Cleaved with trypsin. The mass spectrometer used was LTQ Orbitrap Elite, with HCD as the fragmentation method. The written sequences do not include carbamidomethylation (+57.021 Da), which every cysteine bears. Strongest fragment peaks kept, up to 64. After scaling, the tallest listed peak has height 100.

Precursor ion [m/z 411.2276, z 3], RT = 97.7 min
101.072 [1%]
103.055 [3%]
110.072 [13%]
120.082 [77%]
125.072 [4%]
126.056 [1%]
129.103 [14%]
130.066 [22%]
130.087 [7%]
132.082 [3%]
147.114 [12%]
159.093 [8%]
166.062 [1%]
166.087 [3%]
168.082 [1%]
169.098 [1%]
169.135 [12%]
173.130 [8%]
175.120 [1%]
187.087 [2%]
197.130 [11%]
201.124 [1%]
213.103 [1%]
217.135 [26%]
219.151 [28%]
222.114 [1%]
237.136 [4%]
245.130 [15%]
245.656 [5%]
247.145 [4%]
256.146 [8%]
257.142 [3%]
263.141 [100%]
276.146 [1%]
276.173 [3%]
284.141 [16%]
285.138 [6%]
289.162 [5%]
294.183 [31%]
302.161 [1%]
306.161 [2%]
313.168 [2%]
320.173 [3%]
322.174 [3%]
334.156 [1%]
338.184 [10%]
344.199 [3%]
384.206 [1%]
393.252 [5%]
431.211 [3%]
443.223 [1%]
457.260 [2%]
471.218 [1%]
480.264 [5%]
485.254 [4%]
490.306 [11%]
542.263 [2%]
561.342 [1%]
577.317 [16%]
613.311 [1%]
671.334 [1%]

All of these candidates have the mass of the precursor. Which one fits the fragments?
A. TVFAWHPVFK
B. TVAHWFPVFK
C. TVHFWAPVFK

Result: C, TVHFWAPVFK. Counting the matched b and y ions gives 7 for A, 7 for B and 11 for C.

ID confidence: very high, 99%
Peak labels: Imm-H (110.072); Imm-F (120.082); y1-H2O+ (129.103); y1-NH3+ (130.087); y1+ (147.114); Imm-W (159.093); a2+ (173.130); y3++ (197.130); b2+ (201.124); y4++ (245.656); y2-H2O+ (276.173); y2+ (294.183); b3-H2O+ (320.173); b3+ (338.184); int PVF (344.199); int VHF (384.206); y3+ (393.252); a4+ (457.260); int HFW (471.218); b4+ (485.254); y4+ (490.306); y5+ (561.342); b5+ (671.334)